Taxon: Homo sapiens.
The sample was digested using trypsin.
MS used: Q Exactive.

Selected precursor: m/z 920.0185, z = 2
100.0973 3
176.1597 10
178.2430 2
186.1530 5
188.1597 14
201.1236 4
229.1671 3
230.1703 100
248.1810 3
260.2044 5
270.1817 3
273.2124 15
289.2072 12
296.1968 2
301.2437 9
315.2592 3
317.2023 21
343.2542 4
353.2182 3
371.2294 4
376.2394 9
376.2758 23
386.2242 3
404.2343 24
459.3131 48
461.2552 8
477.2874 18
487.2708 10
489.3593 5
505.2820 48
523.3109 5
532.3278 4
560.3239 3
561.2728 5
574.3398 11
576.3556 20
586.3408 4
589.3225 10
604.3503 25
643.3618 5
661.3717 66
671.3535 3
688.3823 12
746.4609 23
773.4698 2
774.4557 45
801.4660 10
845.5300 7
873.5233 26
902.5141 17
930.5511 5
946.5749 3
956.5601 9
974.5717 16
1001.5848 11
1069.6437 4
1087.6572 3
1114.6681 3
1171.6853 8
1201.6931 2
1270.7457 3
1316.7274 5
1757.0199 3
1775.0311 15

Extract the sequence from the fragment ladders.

The precursor at m/z 920.0185 with charge 2+ has a neutral mass of 1838.022 Da.

The b ladder begins at 1.007 (a proton) and is read from the N-terminus:
b1 317.2023: +316.1950 = S with the terminal +229.16
b2 404.2343: +87.0320 = S
b3 505.2820: +101.0477 = T
b4 604.3503: +99.0683 = V
b5 661.3717: +57.0214 = G
b6 774.4557: +113.0840 = L/I
b7 873.5233: +99.0676 = V
b8 974.5717: +101.0484 = T
b9 1087.6572: +113.0855 = L/I
b10 1201.6931: +114.0359 = N
b11 1316.7274: +115.0343 = D
(MH+ - H2O) less the final b ion: 504.29 = a gap that may be K(+229.16) + M(+15.99) (this step gives no order)

What the steps support is (+229.16)-SSTVGLVTLND<gap 504.29>; they leave the rest open. Each L may be isoleucine.

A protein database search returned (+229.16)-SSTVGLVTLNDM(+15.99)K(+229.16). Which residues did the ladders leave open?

The gap of 504.29 is M(+15.99)K(+229.16), calculated 504.293.
The peptide's calculated mass is 1838.022 Da.

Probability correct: 99%
Interpreted peaks: 201.12 (internal TV); 230.17 (tag ion); 270.18 (internal VGL); 289.21 (a1); 317.20 (b1); 371.23 (internal TVGL); 376.24 (a2); 376.28 (y1); 386.22 (b2-H2O); 404.23 (b2); 459.31 (y2-CH4SO); 477.29 (a3); 487.27 (b3-H2O); 505.28 (b3); 523.31 (y2); 574.34 (y3-CH4SO); 576.36 (a4); 586.34 (b4-H2O); 604.35 (b4); 643.36 (b5-H2O); 661.37 (b5); 688.38 (y4-CH4SO); 746.46 (a6); 774.46 (b6); 801.47 (y5-CH4SO); 845.53 (a7); 873.52 (b7); 902.51 (y6-CH4SO); 946.57 (a8); 956.56 (b8-H2O); 974.57 (b8); 1001.58 (y7-CH4SO); 1069.64 (b9-H2O); 1087.66 (b9); 1114.67 (y8-CH4SO); 1171.69 (y9-CH4SO); 1201.69 (b10); 1316.73 (b11)